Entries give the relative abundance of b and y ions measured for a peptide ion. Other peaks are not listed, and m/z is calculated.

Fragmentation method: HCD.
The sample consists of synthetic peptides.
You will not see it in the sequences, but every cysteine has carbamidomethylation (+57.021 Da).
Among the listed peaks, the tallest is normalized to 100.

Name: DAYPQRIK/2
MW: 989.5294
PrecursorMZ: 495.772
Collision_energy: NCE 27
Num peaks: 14
147.113 2 y1
187.071 9 b2
260.197 1 y2
321.208 30 y5^2+
350.135 8 b3
366.177 1 b6^2+
402.740 29 y6^2+
416.298 2 y3
438.259 9 y7^2+
544.357 4 y4
641.409 100 y5
731.347 2 b6
804.473 8 y6
844.431 2 b7

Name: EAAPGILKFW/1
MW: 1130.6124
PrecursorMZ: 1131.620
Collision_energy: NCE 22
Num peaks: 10
352.166 4 y2
480.261 19 y3
539.282 18 b6
593.345 16 y4
652.366 34 b7
780.461 32 b8
860.503 87 y7
927.530 100 b9
931.540 20 y8
1002.577 6 y9

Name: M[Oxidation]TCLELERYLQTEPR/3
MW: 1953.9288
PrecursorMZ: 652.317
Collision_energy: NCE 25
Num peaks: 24
249.090 25 b2
272.172 28 y2
315.664 1 y5^2+
401.214 2 y3
409.121 11 b3
502.262 11 y4
522.205 3 b4
525.241 3 b8^2+
531.788 10 y8^2+
596.309 20 y9^2+
606.773 6 b9^2+
630.321 19 y5
651.248 3 b5
652.852 49 y10^2+
663.315 2 b10^2+
717.373 70 y11^2+
727.344 3 b11^2+
743.405 4 y6
773.915 58 y12^2+
853.930 100 y13^2+
904.454 25 y14^2+
906.468 2 y7
1212.539 1 b9
1325.623 1 b10

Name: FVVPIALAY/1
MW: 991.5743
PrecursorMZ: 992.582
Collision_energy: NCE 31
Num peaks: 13
182.081 6 y1
247.144 100 b2
253.118 31 y2
346.213 30 b3
366.202 8 y3
437.239 15 y4
443.265 23 b4
556.349 6 b5
627.386 30 b6
647.376 79 y6
740.471 9 b7
746.445 13 y7
811.508 7 b8

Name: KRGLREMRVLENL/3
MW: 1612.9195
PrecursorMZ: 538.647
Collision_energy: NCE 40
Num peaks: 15
132.102 100 y1
246.145 11 y2
285.203 18 b2
306.209 26 b5^2+
370.730 19 b6^2+
436.250 14 b7^2+
455.309 5 b4
488.271 8 y4
514.301 15 b8^2+
563.835 7 b9^2+
665.369 33 y11^2+
684.898 35 b11^2+
741.920 11 b12^2+
743.420 7 y12^2+
874.482 11 y7

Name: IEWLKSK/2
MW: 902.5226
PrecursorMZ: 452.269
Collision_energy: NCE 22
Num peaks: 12
147.113 2 y1
234.145 4 y2
243.134 51 b2
331.205 8 y5^2+
362.240 7 y3
395.727 6 y6^2+
429.213 7 b3
475.324 13 y4
542.297 2 b4
661.403 100 y5
757.424 1 b6
790.446 32 y6

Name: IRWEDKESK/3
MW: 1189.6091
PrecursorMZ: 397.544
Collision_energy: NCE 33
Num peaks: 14
147.113 54 y1
234.145 95 y2
270.192 64 b2
303.658 18 y5^2+
363.187 34 y3
456.272 39 b3
479.243 45 b7^2+
491.282 17 y4
522.759 29 b8^2+
539.270 24 y8^2+
585.314 78 b4
606.309 19 y5
700.341 100 b5
828.436 42 b6

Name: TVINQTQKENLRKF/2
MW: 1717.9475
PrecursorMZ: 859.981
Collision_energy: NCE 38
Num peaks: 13
201.123 100 b2
314.207 10 b3
450.282 14 y3
677.409 45 y5
703.381 13 y11^2+
759.923 18 y12^2+
806.452 53 y6
934.547 47 y7
1062.605 46 y8
1163.653 52 y9
1291.712 20 y10
1405.755 41 y11
1518.839 11 y12

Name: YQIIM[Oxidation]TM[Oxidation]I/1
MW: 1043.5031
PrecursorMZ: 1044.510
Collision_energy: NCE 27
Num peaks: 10
279.137 28 y2
292.129 91 b2
380.185 53 y3
405.213 90 b3
518.297 38 b4
527.220 100 y4
640.304 48 y5
665.333 56 b5
766.380 34 b6
913.416 25 b7